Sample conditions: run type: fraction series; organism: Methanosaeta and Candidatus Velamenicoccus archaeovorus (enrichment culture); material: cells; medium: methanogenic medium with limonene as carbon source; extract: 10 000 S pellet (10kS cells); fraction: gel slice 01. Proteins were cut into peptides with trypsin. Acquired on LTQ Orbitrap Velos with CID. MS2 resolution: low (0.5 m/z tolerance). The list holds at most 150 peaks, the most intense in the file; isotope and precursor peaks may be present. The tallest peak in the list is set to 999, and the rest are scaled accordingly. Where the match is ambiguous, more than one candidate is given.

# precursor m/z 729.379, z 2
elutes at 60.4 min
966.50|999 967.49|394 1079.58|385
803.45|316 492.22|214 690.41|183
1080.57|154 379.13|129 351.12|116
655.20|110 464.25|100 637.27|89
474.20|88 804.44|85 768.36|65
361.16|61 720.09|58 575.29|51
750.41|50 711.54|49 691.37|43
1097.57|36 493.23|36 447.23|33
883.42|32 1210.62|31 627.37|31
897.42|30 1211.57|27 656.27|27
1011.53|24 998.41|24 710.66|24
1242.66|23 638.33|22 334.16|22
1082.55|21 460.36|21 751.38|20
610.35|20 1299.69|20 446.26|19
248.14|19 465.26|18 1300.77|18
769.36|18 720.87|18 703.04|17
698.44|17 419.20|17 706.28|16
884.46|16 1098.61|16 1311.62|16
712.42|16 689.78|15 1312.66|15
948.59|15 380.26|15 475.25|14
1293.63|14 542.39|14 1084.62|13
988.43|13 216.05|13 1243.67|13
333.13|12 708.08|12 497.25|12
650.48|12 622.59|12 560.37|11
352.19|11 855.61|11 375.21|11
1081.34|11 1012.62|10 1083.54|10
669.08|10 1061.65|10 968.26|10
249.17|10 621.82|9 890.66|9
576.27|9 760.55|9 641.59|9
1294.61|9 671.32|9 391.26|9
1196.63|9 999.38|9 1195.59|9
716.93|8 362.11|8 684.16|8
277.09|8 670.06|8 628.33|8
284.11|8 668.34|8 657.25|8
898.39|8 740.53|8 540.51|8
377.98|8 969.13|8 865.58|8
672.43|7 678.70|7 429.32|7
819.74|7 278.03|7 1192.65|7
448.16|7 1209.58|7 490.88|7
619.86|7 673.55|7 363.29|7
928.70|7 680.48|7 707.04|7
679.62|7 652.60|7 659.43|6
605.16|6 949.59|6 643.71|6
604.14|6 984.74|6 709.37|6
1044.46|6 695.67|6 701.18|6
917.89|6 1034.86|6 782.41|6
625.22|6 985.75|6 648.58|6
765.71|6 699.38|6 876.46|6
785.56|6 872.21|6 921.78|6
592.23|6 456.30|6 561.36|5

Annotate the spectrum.
460.36 = y4; 575.29 = y5 +D; 690.41 = y6 +D; 803.45 = y7 +L; 966.50 = y8 +Y; 1079.58 = y9 +I; 1242.66 = y10 +Y; 1299.69 = y11 +G; 379.13 = b4; 492.22 = b5 +I; 655.20 = b6 +Y; 768.36 = b7 +L; 883.42 = b8 +D; 998.41 = b9 +D; 1097.57 = b10 +V; 1210.62 = b11 +L; 474.20 = b5-H2O; 637.27 = b6-H2O; 750.41 = b7-H2O; 351.12 = a4; 464.25 = a5; 627.37 = a6; 380.26 = b4+i; 475.25 = b5-H2O+i; 493.23 = b5+i; 576.27 = y5+i; 638.33 = b6-H2O+i; 656.27 = b6+i; 691.37 = y6+i; 769.36 = b7+i; 804.44 = y7+i; 884.46 = b8+i; 967.49 = y8+i; 999.38 = b9+i; 1080.57 = y9+i; 1098.61 = b10+i; 1211.57 = b11+i; 1243.67 = y10+i; 1300.77 = y11+i

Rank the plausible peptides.
TGGYIYLDDVLTK
Confidence: high

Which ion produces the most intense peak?
For m/z 966.50, the assignment is y8: the last 8 residues (YLDDVLTK), charge 1+.

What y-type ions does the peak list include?
y4, y5, y6, y7, y8, y9, y10 and y11.

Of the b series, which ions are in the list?
b4, b5, b6, b7, b8, b9, b10 and b11.

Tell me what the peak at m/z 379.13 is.
Ion b4 is the peak at m/z 379.13: the first 4 residues (TGGY), charge 1+.